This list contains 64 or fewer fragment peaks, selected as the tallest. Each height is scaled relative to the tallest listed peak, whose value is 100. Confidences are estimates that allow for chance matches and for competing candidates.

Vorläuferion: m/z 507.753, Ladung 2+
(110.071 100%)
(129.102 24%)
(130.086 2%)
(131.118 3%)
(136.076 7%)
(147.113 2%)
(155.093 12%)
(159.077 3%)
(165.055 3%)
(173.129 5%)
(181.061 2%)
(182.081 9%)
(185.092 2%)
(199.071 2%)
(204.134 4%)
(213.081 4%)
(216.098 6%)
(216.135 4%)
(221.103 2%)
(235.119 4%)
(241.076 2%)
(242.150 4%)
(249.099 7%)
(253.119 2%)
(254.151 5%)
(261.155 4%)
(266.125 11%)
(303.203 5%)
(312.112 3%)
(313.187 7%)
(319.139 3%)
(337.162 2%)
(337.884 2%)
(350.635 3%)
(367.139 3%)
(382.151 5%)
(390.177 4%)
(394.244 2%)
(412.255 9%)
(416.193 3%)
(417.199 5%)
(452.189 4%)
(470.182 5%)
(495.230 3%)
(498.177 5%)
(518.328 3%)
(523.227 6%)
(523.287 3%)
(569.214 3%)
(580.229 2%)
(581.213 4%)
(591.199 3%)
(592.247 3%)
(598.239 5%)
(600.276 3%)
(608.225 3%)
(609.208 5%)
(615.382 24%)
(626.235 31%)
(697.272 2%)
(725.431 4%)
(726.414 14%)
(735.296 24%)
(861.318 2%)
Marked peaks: 182.081: y1 +Y | 319.139: y2 +H | 416.193: y3 +P | 600.276: y5 +PS | 216.135: b2 +KS | 110.071: immonium H | 136.076: immonium Y
Peptide: KSAQPSPHY [high, 98%]
Chemical formula: C45H67N13O14
Monoisotopic mass: 1013.4930 Da
Matched intensity: 29%
From protein: Lipoma-preferred partner (LPP, Q93052)
Protein positions: 226-234
Species: Homo sapiens
Residues whose order the peaks leave open: K1-S2, A3-Q4, P5-S6
Looks chimeric with: HQADACHAY [z=2] - 253.119: y2 | 266.125: b2 | 337.162: b3 | 390.177: y3 | 452.189: b4 | 523.227: b5 | 626.235: b6

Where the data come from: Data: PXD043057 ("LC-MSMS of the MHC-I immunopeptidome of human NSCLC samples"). The specimen is from Homo sapiens. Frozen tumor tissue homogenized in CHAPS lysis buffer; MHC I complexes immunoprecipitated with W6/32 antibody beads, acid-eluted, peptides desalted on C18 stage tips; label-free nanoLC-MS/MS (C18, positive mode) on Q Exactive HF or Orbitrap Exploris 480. Experimental condition: material: lung tumor tissue; clinical group: non-small cell lung carcinoma; extract: MHC class I immunoprecipitation (W6/32), eluted peptides. The experiment did not involve protease digestion of the sample.